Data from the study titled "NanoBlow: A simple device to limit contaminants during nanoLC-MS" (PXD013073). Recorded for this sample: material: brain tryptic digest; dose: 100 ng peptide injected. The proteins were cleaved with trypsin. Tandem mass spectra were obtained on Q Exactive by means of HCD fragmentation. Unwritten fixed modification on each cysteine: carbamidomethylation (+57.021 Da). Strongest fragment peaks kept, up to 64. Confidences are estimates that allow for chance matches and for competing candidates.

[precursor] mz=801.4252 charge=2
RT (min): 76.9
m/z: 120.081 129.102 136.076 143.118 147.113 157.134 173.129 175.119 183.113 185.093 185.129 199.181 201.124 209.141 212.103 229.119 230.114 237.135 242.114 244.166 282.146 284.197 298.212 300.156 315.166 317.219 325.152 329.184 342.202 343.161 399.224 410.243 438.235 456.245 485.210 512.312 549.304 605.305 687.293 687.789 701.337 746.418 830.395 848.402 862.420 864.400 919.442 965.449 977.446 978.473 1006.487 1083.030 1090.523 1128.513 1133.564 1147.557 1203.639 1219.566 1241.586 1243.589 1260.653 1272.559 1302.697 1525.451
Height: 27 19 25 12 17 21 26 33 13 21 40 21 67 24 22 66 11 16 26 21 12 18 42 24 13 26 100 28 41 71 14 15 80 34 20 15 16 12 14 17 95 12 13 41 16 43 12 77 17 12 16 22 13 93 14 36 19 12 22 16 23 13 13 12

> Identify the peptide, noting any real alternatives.
DIILGLEYLHCQK, probability 0.99

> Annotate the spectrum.
y_1-H2O+ (129.102), Y immonium (136.076), y_1+ (147.113), a_2+ (201.124), b_2+ (229.119), internal-GLE-H2O (282.146), internal-ILG (284.197), internal-GLE (300.156), b_3+ (342.202), b_5+ (512.312), y_6+ (848.402), y_7+ (977.446), y_8+ (1090.523), y_9+ (1147.557), y_10-NH3+ (1243.589), y_10+ (1260.653)

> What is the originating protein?
Calcium/calmodulin-dependent protein kinase kinase 1 (Camkk1, Q8VBY2), residues 258 to 270.

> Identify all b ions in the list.
b2, b3 and b5.

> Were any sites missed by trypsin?
No.

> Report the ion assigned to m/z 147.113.
m/z 147.113 = y_1+; the last residue (K), charge 1+.